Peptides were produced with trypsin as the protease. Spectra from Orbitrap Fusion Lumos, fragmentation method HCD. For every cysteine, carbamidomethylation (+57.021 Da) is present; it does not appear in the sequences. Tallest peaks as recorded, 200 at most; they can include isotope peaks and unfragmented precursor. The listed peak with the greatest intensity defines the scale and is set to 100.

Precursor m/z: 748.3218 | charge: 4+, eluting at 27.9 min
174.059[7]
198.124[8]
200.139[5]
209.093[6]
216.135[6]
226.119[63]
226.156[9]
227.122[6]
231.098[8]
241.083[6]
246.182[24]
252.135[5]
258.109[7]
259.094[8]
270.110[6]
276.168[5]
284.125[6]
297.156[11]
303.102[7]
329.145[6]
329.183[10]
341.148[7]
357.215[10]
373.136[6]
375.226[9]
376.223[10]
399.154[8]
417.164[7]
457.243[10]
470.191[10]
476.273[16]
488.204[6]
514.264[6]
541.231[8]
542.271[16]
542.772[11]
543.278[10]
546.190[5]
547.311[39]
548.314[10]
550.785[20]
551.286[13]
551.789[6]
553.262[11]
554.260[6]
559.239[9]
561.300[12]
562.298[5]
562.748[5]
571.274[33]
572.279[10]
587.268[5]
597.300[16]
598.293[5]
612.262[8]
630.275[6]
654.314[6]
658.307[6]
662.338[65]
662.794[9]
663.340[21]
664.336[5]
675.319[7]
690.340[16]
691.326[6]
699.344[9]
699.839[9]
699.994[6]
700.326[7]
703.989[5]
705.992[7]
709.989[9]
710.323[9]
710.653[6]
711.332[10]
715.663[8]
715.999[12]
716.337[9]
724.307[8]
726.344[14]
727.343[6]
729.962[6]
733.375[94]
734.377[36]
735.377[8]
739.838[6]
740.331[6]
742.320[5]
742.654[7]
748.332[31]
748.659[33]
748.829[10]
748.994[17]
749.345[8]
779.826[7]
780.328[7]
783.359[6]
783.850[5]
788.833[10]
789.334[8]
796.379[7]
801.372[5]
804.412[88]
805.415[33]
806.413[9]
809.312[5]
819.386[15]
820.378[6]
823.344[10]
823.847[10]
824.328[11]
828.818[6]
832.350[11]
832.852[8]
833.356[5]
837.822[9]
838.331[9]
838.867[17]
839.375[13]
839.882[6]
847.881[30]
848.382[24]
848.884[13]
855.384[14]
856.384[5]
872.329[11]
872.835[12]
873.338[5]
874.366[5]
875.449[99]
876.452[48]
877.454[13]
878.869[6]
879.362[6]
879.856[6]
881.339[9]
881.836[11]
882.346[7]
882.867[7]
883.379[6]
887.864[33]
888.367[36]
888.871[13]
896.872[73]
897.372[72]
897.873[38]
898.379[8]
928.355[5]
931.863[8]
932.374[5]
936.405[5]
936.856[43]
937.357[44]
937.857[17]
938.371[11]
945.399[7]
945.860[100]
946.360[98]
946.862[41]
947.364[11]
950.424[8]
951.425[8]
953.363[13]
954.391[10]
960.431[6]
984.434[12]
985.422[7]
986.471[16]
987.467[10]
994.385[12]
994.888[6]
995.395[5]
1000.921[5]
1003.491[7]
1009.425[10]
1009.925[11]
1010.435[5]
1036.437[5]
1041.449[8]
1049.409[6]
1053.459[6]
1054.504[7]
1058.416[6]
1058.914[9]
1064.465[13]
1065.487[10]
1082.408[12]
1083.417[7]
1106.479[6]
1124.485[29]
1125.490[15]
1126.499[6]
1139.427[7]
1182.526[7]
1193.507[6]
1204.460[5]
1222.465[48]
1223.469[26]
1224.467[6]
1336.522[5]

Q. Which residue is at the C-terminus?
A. Lysine, written K.

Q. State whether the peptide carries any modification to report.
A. Yes, it bears phosphorylation on T7 and phosphorylation on T12.

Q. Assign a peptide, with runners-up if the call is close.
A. KAEGAGT(ph)EEEGT(ph)PKESEPQAAADATEVK [secure, 98%]

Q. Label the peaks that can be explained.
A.
246.182: y2
375.226: y3
476.273: y4
547.311: y5
662.338: y6
733.375: y7
804.412: y8
875.449: y9
550.785: y11^2+
200.139: b2
329.183: b3
457.243: b5
514.264: b6
824.328: b8
953.363: b9
1082.408: b10
1139.427: b11
837.822: b15^2+
881.339: b16^2+
945.860: b17^2+
994.385: b18^2+
1058.416: b19^2+
357.215: y3-18
542.271: y11-17^2+
597.300: b7-98
726.344: b8-98
855.384: b9-98
984.434: b10-98
1041.449: b11-98
724.307: b14-98^2+
788.833: b15-98^2+
828.818: b15-18^2+
832.350: b16-98^2+
872.329: b16-18^2+
896.872: b17-98^2+
936.856: b17-18^2+
945.399: b18-98^2+
1009.425: b19-98^2+
1049.409: b19-18^2+
198.124: internal PQ-28
226.119: internal PQ
226.156: internal PK
231.098: internal TE
241.083: internal EE-18
258.109: internal AEG
259.094: internal EE
297.156: internal PQA
329.145: internal AEGA
417.164: internal DATE
554.260: internal PQAAAD
571.274: internal PKESE
227.122: internal PQ isotope
542.772: y11-17^2+ isotope
543.278: y11-17^2+ 2nd isotope
548.314: y5 isotope
551.286: y11^2+ isotope
551.789: y11^2+ 2nd isotope
572.279: internal PKESE isotope
663.340: y6 isotope
727.343: b8-98 isotope
734.377: y7 isotope
735.377: y7 2nd isotope
789.334: b15-98^2+ isotope
805.415: y8 isotope
806.413: y8 2nd isotope
832.852: b16-98^2+ isotope
833.356: b16-98^2+ 2nd isotope
838.331: b15^2+ isotope
856.384: b9-98 isotope
872.835: b16-18^2+ isotope
873.338: b16-18^2+ 2nd isotope
876.452: y9 isotope
877.454: y9 2nd isotope
881.836: b16^2+ isotope
882.346: b16^2+ 2nd isotope
897.372: b17-98^2+ isotope
897.873: b17-98^2+ 2nd isotope
898.379: b17-98^2+ 3rd isotope
937.357: b17-18^2+ isotope
937.857: b17-18^2+ 2nd isotope
946.360: b17^2+ isotope
946.862: b17^2+ 2nd isotope
947.364: b17^2+ 3rd isotope
994.888: b18^2+ isotope
995.395: b18^2+ 2nd isotope
1009.925: b19-98^2+ isotope
1010.435: b19-98^2+ 2nd isotope
1058.914: b19^2+ isotope
1083.417: b10 isotope

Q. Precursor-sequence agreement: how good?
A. Compared with the calculated m/z (748.3192), the error amounts to +3.4 ppm.